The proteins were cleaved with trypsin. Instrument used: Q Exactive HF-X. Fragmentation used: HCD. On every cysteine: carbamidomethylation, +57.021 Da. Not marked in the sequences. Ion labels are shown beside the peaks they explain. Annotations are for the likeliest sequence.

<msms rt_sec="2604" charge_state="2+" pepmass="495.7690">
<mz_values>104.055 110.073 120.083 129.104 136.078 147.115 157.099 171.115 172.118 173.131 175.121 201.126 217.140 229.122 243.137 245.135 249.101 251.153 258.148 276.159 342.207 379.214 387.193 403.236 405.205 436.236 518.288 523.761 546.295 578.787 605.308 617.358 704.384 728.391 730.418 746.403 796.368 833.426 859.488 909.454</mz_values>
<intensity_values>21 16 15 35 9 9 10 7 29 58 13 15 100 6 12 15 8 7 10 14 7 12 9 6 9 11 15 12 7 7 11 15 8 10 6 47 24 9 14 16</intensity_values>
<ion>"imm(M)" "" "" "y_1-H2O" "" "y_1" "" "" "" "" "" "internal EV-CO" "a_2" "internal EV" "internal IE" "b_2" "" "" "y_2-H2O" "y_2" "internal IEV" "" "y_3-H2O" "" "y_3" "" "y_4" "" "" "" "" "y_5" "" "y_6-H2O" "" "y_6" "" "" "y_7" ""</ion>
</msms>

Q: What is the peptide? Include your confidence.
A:
1. MIEVLEEK (secure, 99%)

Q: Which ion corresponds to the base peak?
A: The ion a_2 gives the peak at m/z 217.140; it corresponds to the first 2 residues (MI), charge 1+, minus CO.

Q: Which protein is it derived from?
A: Fumarate hydratase class II (fumC, A0AAW9KD45, Carnobacterium maltaromaticum), residues 168 to 175.

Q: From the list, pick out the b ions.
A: b2.